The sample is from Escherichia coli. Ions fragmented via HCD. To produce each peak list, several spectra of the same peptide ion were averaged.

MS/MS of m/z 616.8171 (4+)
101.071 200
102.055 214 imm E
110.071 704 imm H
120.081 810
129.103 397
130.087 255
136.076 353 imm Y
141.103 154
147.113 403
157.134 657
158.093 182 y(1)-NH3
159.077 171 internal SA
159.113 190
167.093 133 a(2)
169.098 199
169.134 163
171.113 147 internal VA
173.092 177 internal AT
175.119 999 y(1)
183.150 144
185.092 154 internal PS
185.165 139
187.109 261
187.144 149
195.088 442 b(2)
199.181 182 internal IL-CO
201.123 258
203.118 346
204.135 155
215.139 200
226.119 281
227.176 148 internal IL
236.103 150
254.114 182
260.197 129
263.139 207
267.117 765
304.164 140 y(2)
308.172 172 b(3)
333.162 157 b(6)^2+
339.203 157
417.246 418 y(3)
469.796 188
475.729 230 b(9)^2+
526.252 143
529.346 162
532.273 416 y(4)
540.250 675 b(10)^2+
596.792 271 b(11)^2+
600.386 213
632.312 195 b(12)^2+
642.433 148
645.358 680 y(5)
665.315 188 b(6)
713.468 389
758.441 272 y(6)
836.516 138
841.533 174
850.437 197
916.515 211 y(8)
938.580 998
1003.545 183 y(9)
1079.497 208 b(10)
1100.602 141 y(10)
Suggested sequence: GHLYGHVADELATPSSAILDIER
Confidence in the match: 99%
Mods: none | Bonds covered: 16 of 22